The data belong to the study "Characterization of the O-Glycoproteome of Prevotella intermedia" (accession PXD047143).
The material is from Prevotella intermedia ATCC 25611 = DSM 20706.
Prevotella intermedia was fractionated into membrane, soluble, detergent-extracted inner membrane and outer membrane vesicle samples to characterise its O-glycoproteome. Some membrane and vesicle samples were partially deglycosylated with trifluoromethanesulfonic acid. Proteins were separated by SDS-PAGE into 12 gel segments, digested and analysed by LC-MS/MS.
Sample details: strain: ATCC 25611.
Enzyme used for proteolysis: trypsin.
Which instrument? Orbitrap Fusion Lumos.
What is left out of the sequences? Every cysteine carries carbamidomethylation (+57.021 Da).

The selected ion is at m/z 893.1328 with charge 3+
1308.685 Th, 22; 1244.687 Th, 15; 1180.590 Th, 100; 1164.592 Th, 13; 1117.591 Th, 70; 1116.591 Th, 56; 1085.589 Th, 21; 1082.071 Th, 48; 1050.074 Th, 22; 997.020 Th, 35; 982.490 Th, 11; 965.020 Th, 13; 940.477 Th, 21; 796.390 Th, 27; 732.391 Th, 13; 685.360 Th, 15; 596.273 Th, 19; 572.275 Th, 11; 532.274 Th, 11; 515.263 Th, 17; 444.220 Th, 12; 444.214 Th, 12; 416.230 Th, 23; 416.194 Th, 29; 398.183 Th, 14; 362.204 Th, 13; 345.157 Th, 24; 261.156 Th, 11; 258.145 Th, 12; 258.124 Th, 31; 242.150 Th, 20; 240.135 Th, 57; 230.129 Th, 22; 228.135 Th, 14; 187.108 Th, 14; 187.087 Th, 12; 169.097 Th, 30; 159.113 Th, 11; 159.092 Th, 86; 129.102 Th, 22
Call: VSAWAGIINSELQKPTSVSLSM[Oxidation]TNK [confident, 99%]
Cleavages seen: 13 of 24; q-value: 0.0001; Neutral mass: 2676.377 Da
Matched peaks: 261.16 is y2; 362.20 is y3; 596.27 is y5; 796.39 is y7; 982.49 is y9; 1180.59 is y11; 1308.69 is y12; 940.48 is y17++; 997.02 is y18++; 1082.07 is y20++; 1117.59 is y21++; 187.11 is b2; 258.15 is b3; 515.26 is b5; 129.10 is y1-H2O; 532.27 is y5-CH4SO; 732.39 is y7-CH4SO; 1116.59 is y11-CH4SO; 1244.69 is y12-CH4SO; 965.02 is y18-CH4SO++; 1050.07 is y20-CH4SO++; 1085.59 is y21-CH4SO++; 169.10 is b2-H2O; 240.14 is b3-H2O; 159.11 is a2; 228.14 is internal IN; 230.13 is internal AW-CO; 242.15 is internal LQ; 258.12 is internal AW; 345.16 is internal SAW; 416.19 is internal SAWA; 159.09 is Imm-W